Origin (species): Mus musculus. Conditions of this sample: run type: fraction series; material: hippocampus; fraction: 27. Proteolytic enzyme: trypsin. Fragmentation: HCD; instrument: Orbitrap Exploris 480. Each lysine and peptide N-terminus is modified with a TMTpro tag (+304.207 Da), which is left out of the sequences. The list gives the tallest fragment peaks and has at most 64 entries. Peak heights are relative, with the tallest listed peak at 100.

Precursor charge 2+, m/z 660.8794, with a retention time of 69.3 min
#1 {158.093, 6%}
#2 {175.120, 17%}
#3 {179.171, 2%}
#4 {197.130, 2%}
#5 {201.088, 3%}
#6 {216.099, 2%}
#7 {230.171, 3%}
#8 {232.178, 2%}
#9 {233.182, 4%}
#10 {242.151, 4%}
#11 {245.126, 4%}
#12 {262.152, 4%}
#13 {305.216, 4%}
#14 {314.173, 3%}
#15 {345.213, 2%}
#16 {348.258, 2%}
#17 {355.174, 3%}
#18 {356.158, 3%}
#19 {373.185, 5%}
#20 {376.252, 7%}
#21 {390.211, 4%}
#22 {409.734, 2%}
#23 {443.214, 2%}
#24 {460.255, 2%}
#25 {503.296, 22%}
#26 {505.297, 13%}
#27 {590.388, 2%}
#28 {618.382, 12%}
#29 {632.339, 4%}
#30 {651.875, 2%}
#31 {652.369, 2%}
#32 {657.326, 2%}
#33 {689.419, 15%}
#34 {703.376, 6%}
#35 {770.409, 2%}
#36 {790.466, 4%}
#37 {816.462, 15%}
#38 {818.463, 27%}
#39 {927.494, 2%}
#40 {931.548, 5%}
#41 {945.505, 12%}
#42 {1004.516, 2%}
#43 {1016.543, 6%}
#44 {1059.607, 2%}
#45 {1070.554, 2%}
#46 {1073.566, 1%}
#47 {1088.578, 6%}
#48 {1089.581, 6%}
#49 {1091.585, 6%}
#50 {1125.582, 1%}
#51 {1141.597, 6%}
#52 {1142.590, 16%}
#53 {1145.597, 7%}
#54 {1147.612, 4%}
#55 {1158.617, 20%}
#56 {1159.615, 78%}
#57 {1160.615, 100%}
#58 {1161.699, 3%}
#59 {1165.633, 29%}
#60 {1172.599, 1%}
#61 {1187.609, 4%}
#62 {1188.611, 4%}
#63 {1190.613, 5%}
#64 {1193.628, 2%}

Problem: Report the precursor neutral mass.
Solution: By the relation M = (m/z − 1.00728) × 2, M is 1319.744 Da.

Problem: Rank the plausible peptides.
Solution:
- AEIAEIQSR, confident, 99%

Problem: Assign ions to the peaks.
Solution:
ion	m/z
b5+	818.463
y4+	503.296
y1+	175.120
y7+	816.462
b4+	689.419
b2+	505.297
b3+	618.382
y8+	945.505
b1+	376.252
y6+	703.376
y1-NH3+	158.093
b6+	931.548
y3-NH3+	373.185
y3+	390.211
y2-NH3+	245.126
y2+	262.152
tag ion	305.216
y5+	632.339
a5+	790.466
int(EIA)	314.173
b7+	1059.607
a1+	348.258
a3+	590.388
precursor-NH3++	652.369
int(EIAE)	443.214
precursor-H2O++	651.875
y8-H2O+	927.494

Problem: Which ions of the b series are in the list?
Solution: b1, b2, b3, b4, b5, b6 and b7.